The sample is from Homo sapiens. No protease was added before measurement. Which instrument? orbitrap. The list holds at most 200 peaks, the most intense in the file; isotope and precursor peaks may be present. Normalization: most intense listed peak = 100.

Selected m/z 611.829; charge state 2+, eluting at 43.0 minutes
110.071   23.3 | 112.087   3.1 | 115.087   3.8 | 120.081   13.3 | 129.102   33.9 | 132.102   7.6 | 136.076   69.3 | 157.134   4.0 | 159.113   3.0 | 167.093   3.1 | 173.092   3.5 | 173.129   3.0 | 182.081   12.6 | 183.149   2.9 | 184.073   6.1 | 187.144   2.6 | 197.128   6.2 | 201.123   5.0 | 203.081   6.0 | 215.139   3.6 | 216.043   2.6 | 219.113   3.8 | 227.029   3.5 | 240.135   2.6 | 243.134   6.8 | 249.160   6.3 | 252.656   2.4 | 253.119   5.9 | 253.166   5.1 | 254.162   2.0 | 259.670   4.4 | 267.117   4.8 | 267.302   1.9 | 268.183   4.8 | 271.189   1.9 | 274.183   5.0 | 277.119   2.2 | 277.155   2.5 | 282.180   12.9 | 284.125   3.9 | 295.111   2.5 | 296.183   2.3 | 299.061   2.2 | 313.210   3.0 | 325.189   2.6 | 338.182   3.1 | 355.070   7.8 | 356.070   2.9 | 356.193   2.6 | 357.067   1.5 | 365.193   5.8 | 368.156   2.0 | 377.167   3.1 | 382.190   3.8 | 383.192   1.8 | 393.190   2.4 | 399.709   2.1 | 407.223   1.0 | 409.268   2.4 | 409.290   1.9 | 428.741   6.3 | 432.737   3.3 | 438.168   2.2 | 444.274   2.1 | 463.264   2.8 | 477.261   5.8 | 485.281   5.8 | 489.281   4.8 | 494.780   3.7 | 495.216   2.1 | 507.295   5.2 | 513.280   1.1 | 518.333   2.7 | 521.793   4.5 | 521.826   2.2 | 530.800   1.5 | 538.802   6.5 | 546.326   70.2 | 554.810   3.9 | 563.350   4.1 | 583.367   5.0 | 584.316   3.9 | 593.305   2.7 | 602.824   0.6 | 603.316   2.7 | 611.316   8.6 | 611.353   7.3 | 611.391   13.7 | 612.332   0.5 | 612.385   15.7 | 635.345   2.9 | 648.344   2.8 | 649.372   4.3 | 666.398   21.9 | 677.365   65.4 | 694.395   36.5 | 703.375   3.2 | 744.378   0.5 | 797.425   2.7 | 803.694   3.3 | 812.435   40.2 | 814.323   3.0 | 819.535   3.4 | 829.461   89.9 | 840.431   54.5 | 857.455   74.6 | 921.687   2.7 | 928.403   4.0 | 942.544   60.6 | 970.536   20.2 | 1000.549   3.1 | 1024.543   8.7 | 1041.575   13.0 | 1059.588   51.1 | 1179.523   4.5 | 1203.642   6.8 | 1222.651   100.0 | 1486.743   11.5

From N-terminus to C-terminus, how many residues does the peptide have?
It contains 9 residues.

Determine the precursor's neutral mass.
A neutral mass of 1221.643 Da follows from (m/z − 1.00728) × 2.

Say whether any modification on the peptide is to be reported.
No modification to report.

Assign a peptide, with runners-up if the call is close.
#1 RRLHMYIAY - firm, 99%

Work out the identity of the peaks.
110.071 immonium H, 112.087 immonium R-NH3, 136.076 immonium Y, 182.081 y1, 249.160 YI-CO internal, 253.119 y2, 267.117 MY-CO internal, 277.155 YI internal, 282.180 b4++, 295.111 MY internal, 296.183 b2-NH3, 313.210 b2, 382.190 LHM internal, 383.192 LHM internal M+1, 409.268 b3-NH3, 477.261 b7-NH3++, 546.326 b4-NH3, 563.350 b4, 602.824 precursor-H2O++, 603.316 precursor-NH3++, 666.398 a5, 677.365 b5-NH3, 694.395 b5, 829.461 a6, 840.431 b6-NH3, 857.455 b6, 942.544 a7, 970.536 b7, 1024.543 b8-NH3, 1041.575 b8, 1222.651 precursor

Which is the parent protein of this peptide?
Triple functional domain protein (TRIO, O75962), residues 2053 to 2061.

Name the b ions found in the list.
b2, b4, b5, b6, b7 and b8.

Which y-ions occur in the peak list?
y1 and y2.